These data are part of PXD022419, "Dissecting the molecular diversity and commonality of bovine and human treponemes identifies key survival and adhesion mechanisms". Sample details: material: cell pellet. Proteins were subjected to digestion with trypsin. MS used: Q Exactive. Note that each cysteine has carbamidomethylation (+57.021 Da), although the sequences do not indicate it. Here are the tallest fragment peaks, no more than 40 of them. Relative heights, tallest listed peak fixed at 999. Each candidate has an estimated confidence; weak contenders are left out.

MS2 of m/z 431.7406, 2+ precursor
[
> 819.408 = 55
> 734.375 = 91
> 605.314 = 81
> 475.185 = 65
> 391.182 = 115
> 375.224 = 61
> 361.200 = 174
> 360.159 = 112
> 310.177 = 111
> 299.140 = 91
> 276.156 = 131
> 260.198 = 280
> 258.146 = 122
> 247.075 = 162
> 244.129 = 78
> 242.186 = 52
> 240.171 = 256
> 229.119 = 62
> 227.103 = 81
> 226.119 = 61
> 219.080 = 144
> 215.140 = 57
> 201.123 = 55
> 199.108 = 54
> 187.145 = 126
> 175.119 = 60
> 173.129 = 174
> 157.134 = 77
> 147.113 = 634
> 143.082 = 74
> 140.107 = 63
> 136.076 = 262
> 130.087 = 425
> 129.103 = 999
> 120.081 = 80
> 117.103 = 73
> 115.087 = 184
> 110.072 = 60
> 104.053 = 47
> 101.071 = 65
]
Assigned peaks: 129.103 [y1-H2O], 147.113 [y1], 130.087 [y1-NH3], 260.198 [y2], 360.159 [internal DMI], 310.177 [y5(2+)], 734.375 [y6], 227.103 [b2-NH3], 244.129 [b2], 475.185 [internal DMID], 375.224 [y3], 226.119 [b2-H2O], 242.186 [y2-H2O], 104.053 [Imm-M]
First choice: KDMIDLK
ID confidence: firm
Next best: none found
Calculated monoisotopic mass: 861.4630 Da | Mass error: +4.2 ppm | Intensity explained: 52% | Bond coverage: 5 of 6 | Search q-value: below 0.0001 | Observed mass: 861.467 Da | Residues the ladder does not order: M3-I4